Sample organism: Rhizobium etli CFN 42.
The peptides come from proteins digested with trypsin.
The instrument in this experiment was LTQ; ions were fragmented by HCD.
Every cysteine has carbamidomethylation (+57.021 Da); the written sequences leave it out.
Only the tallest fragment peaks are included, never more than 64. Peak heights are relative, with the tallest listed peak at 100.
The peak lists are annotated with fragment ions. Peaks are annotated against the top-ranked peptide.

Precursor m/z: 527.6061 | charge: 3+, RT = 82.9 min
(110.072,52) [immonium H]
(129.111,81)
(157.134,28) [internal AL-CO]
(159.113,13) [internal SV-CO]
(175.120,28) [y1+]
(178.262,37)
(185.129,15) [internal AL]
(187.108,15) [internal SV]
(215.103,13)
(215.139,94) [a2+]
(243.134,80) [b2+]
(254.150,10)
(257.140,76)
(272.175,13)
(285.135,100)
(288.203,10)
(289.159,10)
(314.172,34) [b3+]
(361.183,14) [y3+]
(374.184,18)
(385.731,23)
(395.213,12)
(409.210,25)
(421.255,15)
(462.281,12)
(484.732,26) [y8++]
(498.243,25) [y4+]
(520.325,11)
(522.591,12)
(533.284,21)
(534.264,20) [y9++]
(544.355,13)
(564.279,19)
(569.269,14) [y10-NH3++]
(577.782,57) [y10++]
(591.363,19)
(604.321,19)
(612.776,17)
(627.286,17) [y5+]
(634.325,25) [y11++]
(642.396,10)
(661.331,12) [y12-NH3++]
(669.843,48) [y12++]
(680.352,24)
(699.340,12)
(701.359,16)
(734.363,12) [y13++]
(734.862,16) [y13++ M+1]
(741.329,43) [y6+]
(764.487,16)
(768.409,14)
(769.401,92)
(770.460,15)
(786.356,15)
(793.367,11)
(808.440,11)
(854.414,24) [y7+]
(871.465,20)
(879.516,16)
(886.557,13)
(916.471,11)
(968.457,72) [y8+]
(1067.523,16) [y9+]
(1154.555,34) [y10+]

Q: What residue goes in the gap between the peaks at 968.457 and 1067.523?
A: The step is 99.066; valine (V) has residue mass 99.068 and matches it.

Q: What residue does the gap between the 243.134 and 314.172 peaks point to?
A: That is a gap of 71.038, so it matches alanine (A) (residue mass 71.037).

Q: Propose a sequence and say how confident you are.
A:
1. LEALSVNLNEHGER, probability 0.99

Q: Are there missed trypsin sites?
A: None were missed.